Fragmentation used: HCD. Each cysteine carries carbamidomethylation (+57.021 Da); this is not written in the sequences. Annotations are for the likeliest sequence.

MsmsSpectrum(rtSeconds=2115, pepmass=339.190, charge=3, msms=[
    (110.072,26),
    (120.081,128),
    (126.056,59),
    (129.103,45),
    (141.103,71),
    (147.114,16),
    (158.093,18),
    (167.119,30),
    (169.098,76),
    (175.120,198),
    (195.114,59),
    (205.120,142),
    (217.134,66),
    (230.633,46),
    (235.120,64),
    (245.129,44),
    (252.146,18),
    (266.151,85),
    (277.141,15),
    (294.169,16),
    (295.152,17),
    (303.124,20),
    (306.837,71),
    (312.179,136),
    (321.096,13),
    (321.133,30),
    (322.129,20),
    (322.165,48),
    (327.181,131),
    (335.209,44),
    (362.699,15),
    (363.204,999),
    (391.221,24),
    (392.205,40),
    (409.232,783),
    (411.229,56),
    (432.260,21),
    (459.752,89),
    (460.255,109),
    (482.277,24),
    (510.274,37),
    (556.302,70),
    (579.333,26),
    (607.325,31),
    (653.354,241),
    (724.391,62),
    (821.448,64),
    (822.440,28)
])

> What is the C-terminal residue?
Arginine, i.e. R.

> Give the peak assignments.
175.120 y1+; 312.179 y2+; 409.232 y3+; 205.120 y3++; 556.302 y4+; 653.354 y5+; 327.181 y5++; 724.391 y6+; 362.699 y6++; 821.448 y7+; 411.229 y7++; 459.752 y8++; 306.837 y8+++; 195.114 b2+; 363.204 b4+; 460.255 b5+; 607.325 b6+; 158.093 y1-NH3+; 294.169 y2-H2O+; 295.152 y2-NH3+; 391.221 y3-H2O+; 392.205 y3-NH3+; 167.119 a2+; 335.209 a4+; 432.260 a5+; 579.333 a6+; 141.103 int PA-CO; 169.098 int PA; 217.134 int PF-CO; 235.120 int PH; 245.129 int PF; 266.151 int PPA; 510.274 int PPAPF; 110.072 imm H; 120.081 imm F

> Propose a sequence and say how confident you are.
PPPAPFPHR
Reliability: 0.99